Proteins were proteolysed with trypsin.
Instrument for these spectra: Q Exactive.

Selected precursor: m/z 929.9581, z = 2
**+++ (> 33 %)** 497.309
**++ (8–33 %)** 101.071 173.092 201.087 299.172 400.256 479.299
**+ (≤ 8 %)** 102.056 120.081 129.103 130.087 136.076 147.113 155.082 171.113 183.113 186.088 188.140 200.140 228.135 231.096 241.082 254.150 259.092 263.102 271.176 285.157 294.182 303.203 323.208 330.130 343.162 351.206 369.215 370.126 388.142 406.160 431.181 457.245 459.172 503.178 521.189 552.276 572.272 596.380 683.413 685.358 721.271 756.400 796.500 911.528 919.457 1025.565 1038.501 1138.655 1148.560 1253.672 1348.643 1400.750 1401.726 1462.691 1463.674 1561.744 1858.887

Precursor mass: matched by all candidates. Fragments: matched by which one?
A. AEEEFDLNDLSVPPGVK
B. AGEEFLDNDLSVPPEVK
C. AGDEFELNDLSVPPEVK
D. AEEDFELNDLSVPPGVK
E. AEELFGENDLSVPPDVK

Selected: A, AEEEFDLNDLSVPPGVK. b and y ions matched in the spectrum: 16 for A, 1 for B, 1 for C, 13 for D and 3 for E.

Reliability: near certain, 99%
Assignments:
| m/z | ion |
|---|---|
| 147.113 | y_1 +K |
| 303.203 | y_3 +GV |
| 400.256 | y_4 +P |
| 497.309 | y_5 +P |
| 596.380 | y_6 +V |
| 683.413 | y_7 +S |
| 796.500 | y_8 +L |
| 911.528 | y_9 +D |
| 1025.565 | y_10 +N |
| 1138.655 | y_11 +L |
| 1253.672 | y_12 +D |
| 1400.750 | y_13 +F |
| 201.087 | b_2 +AE |
| 330.130 | b_3 +E |
| 459.172 | b_4 +E |
| 721.271 | b_6 +FD |
| 129.103 | y_1-H2O |
| 130.087 | y_1-NH3 |
| 756.400 | y_14-H2O 2+ |
| 173.092 | a_2 |
| 431.181 | a_4 |
| 155.082 | internal-PG |
| 200.140 | internal-LN-CO |
| 228.135 | internal-LN |
| 231.096 | internal-EE-CO |
| 241.082 | internal-EE-H2O |
| 254.150 | internal-PGV |
| 259.092 | internal-EE |
| 263.102 | internal-FD |
| 294.182 | internal-VPP |
| 343.162 | internal-DLN |
| 351.206 | internal-VPPG |
| 406.160 | internal-EEF |
| 521.189 | internal-EEFD |
| 102.056 | imm E |
| 120.081 | imm F |